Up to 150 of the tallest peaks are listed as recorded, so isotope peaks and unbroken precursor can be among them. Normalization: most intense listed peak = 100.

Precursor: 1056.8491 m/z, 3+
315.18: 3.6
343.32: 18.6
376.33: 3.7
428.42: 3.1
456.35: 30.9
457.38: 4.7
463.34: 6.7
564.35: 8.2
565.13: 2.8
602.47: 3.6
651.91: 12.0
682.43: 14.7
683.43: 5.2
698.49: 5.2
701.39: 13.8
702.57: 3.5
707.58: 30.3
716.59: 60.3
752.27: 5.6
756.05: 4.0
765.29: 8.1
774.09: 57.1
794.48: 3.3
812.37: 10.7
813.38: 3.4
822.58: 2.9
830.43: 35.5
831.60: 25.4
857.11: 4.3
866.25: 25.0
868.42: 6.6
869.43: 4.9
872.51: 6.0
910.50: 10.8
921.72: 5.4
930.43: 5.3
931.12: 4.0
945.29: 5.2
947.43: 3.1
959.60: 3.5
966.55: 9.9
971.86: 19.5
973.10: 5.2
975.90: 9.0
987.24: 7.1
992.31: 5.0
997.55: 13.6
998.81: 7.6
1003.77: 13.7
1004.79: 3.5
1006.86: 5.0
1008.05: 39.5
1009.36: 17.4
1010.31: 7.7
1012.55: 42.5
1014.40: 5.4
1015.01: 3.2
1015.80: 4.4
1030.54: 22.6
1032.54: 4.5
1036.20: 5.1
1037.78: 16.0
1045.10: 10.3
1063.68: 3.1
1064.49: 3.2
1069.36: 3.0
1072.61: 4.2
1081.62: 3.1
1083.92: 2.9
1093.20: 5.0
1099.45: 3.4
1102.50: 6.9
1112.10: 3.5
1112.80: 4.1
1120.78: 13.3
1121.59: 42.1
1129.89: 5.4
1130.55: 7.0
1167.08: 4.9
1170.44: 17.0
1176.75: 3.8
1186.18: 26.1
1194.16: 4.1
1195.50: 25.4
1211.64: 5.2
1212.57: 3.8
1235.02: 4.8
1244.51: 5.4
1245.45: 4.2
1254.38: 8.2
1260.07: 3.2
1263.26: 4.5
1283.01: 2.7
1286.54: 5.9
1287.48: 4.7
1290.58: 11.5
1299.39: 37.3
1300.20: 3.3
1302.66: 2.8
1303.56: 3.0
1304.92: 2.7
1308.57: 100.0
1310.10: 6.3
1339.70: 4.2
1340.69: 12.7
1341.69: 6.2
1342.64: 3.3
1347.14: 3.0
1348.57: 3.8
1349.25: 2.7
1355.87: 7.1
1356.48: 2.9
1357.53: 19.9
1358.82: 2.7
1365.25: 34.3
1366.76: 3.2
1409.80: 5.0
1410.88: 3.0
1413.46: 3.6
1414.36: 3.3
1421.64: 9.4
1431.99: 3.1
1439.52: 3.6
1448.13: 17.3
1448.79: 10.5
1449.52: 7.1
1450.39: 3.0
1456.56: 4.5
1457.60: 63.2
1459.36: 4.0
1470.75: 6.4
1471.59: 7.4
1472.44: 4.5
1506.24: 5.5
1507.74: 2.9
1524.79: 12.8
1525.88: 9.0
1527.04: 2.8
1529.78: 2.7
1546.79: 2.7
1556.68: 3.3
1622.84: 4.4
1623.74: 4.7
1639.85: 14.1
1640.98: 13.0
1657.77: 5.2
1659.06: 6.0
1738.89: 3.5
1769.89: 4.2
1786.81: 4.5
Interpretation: (+229.16)-LLPEGEETLES(+79.97)DDEK(+229.16)DEHTSK(+229.16)
Confidence: secure
Precursor error: -3.6 ppm
Explained intensity: 39%
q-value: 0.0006
Source protein: UPF0690 protein C1orf52 (C1orf52, Q8N6N3)
Protein positions: 148-168
Organism: Homo sapiens
Neutral mass: 3167.525 Da
Order taken from the database: G5-E6, T8-L9, K15-D16
Fragment assignments:
y1 +K(+229.16) 376.33
y2 +S 463.34
y3 +T 564.35
y4 +H 701.39
y5 +E 830.43
y7 +K(+229.16)D 1302.66
y7^2+ 651.91
y8^2+ +E 716.59
y9 +D 1546.79
y9^2+ 774.09
y18^2+ 1308.57
y19^2+ +P 1357.53
b1 +(+229.16)-L 343.32
b2 +L 456.35
b4 +PE 682.43
b6 +GE 868.42
b7 +E 997.55
b9 +TL 1211.64
b10 +E 1340.69
b11 +S(+79.97) 1507.74
b12 +D 1622.84
b16^2+ 1170.44
y11-H3PO4^2+ 866.25
y14-H3PO4^2+ 1037.78
b11-H3PO4 1409.80
b12-H3PO4 1524.79
b13-H3PO4 1639.85
b15-H3PO4^2+ 1063.68
b18-H3PO4^2+ 1254.38
b19-H3PO4^2+ 1304.92
a2 428.42
y5-H2O or b12^2+ 812.37
b2 isotope 457.38
y4 isotope 702.57
b9 isotope 1212.57
b10 isotope 1341.69
b11-H3PO4 isotope 1410.88
b12-H3PO4 isotope 1525.88
b12 isotope 1623.74
b13-H3PO4 isotope 1640.98

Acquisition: Taxonomy: Homo sapiens. Sample conditions: strain: HEK293T; material: cells; extract: phosphopeptide enrichment (Fe-NTA); fraction: 6. Protein cleavage by trypsin. Setup: Orbitrap Fusion Lumos, CID. Expect fragment mass errors of up to 0.5 m/z.